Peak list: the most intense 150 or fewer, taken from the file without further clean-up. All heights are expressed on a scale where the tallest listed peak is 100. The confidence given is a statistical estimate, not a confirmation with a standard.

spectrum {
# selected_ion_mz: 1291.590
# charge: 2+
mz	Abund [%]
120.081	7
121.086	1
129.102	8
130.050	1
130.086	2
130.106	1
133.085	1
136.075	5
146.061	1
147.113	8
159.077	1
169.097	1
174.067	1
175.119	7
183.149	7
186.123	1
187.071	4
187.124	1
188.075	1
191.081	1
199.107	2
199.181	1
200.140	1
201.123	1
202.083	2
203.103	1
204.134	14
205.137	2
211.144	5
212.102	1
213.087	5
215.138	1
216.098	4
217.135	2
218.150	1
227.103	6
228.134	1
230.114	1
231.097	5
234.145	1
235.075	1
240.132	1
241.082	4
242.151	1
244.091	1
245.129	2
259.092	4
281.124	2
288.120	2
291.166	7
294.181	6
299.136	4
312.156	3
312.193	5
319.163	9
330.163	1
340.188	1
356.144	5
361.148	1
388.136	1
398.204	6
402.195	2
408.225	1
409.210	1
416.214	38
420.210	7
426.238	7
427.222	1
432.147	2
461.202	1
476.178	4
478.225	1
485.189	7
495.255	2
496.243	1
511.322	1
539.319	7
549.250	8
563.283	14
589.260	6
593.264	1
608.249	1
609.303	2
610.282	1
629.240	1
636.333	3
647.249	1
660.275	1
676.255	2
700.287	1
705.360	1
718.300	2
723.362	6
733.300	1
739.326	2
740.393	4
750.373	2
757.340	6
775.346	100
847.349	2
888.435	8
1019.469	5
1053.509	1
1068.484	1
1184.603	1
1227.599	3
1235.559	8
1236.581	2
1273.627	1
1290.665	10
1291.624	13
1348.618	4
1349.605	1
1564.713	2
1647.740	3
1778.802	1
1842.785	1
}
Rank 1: NSPLTNIMM(ox)SELSEMIPEEEGSK
Probability: 55%
Runners-up: NSPLTNIM(ox)MSELSEMIPEEEGSK, 40%
What each peak is, taking the likeliest candidate: 147.113 y1 | 234.145 y2 | 291.166 y3 | 420.210 y4 | 549.250 y5 | 775.346 y7 | 888.435 y8 | 1019.469 y9 | 1235.559 y11 | 1348.618 y12 | 1564.713 y14 | 1842.785 y16 | 202.083 b2 | 299.136 b3 | 740.393 b7 | 129.102 y1-H2O | 130.086 y1-NH3 | 402.195 y4-H2O | 660.275 y6-H2O | 757.340 y7-H2O | 1647.740 y15-CH4SO | 281.124 b3-H2O | 495.255 b5-H2O | 496.243 b5-NH3 | 609.303 b6-H2O | 610.282 b6-NH3 | 723.362 b7-NH3 | 159.077 internal-EG-CO | 183.149 internal-PL-CO | 187.071 internal-EG | 199.107 internal-PE-CO | 200.140 internal-NI-CO | 201.123 internal-LS | 211.144 internal-PL | 215.138 internal-LT | 216.098 internal-TN | 227.103 internal-PE | 228.134 internal-NI | 231.097 internal-EE-CO | 235.075 internal-M(ox)S | 241.082 internal-EE-H2O | 259.092 internal-EE | 294.181 internal-PLT-H2O | 312.193 internal-PLT | 340.188 internal-IPE | 356.144 internal-PEE | 388.136 internal-EEE | 426.238 internal-PLTN | 485.189 internal-PEEE | 539.319 internal-PLTNI | 629.240 internal-PEEEGS | 130.106 y1-H2O iso1 | 188.075 internal-EG iso1

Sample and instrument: Species in the dataset: Spodoptera frugiperda and Trichoplusia ni. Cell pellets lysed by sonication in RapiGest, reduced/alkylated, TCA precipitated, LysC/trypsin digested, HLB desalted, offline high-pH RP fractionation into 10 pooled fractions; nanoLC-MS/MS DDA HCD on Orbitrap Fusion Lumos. Recorded for this sample: strain: Sf21; material: cells; extract: tryptic peptides, high pH reversed-phase prefractionated; method: MaxQuant Andromeda peak list, HCD FTMS. Proteins were subjected to digestion with trypsin. Processing: isotope clusters collapsed and converted to charge 1; other peaks left as measured.